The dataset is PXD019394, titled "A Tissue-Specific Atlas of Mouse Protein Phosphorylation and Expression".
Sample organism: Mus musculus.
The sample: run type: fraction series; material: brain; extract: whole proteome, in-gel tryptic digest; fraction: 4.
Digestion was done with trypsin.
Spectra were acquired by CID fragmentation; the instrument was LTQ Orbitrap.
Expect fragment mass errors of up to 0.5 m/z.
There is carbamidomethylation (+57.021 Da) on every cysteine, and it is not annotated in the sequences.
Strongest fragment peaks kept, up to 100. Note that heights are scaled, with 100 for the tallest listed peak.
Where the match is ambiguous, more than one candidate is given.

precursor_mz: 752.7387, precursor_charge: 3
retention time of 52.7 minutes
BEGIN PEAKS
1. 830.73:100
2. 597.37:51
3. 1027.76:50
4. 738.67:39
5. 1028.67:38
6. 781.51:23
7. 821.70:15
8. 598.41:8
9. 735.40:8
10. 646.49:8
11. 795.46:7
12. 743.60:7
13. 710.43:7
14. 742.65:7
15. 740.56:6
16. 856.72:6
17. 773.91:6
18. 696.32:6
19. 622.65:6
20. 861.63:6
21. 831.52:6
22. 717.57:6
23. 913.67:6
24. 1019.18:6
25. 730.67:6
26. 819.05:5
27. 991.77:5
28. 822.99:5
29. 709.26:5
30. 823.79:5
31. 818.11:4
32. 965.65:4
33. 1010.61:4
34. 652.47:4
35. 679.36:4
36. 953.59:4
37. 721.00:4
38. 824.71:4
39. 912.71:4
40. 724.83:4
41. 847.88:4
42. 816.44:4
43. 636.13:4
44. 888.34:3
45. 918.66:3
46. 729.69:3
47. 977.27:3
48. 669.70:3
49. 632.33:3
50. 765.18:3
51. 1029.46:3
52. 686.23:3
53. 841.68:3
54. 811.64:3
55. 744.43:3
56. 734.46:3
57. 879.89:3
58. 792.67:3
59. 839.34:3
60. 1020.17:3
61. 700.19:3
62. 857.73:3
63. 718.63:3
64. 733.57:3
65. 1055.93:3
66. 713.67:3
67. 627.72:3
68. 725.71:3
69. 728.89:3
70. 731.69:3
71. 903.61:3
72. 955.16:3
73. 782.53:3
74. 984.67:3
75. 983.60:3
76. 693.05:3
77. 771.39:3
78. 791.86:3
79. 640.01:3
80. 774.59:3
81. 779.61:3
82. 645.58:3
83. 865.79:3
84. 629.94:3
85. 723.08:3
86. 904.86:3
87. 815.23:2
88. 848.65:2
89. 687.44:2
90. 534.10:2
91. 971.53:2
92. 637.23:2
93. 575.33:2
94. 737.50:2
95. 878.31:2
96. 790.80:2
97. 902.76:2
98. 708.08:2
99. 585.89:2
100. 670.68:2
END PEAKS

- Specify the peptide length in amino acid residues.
  Residue count: 20.

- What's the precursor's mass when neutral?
  M = (m/z − 1.00728) × 3 = 2255.194 Da.

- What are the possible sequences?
  RLDPDAIPSPQLNELPPQQK
Probability correct: 98%

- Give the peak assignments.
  {"y5 or b5": 597.37, "y6": 710.43, "y13²⁺": 738.67, "b7": 781.51, "b7 isotope": 782.53, "b15-H2O²⁺ or y15-H2O²⁺": 821.70, "y15²⁺ or b15²⁺": 830.73, "y8": 953.59, "b9": 965.65}

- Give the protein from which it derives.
  MKIAA0079 protein (Sec24c, Q80U83), residues 231 to 250.

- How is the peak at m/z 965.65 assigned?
  At m/z 965.65 the ion is b9, which denotes the first 9 residues (RLDPDAIPS), charge 1+.

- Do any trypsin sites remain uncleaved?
  n = 1; after R1.

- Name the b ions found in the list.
  b7 and b9.